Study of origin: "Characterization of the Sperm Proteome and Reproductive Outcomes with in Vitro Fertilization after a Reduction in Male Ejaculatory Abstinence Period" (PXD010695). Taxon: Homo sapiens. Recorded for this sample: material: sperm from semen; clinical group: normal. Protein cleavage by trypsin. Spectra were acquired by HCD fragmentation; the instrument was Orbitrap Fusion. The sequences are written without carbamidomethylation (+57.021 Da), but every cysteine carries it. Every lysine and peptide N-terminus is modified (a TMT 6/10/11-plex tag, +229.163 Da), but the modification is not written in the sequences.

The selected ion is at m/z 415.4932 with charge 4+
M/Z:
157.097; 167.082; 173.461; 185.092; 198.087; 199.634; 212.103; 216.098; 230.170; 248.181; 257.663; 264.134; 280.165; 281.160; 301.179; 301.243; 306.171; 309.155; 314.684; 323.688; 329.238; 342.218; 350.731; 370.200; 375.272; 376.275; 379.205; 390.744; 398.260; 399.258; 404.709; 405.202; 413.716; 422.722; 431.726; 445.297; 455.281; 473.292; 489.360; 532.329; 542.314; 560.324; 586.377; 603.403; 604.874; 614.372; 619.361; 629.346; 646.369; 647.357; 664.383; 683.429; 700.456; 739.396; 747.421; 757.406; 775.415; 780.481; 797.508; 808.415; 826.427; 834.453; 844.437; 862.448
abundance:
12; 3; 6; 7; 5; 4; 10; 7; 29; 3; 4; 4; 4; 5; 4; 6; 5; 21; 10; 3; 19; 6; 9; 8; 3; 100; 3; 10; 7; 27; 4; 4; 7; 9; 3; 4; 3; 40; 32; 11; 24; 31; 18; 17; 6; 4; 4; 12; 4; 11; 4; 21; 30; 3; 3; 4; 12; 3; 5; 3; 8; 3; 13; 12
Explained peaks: y1 +K = 376.275, y2 +L = 489.360, y3 +N = 603.403, y4 +P = 700.456, y4^2 = 350.731, y5 +P = 797.508, y5^2 = 399.258, b1 +V = 329.238, b3 +SG = 473.292, b4 +S = 560.324, b5 +S = 647.357, b6 +Q = 775.415, b7 +S = 862.448, y3-NH3 = 586.377, y4-NH3 = 683.429, y4-NH3^2 = 342.218, y5-NH3 = 780.481, y5-NH3^2 = 390.744, b2-H2O = 398.260, b3-H2O = 455.281, b4-H2O = 542.314, b5-H2O = 629.346, b6-H2O = 757.406, b7-H2O = 844.437, a1 = 301.243, a3 = 445.297, a4 = 532.329, a5 = 619.361, a6 = 747.421, a7 = 834.453, internal-SP-CO = 157.097, internal-SP-H2O = 167.082, internal-SP = 185.092, internal-SQ-H2O = 198.087, internal-PN = 212.103, internal-SQ = 216.098, internal-PPN = 309.155, intact tag = 230.170
Likeliest peptide: VSGSSQSPPNLK
Certainty: confident
Chemical formula: C66[13C]8H125N17[15N]2O23 | Calculated monoisotopic mass: 1657.9405 Da | Precursor mass error: +1.9 ppm | Share of listed intensity explained: 83% | Protein match: A-kinase anchor protein 3 (AKAP3, O75969) | Organism: Homo sapiens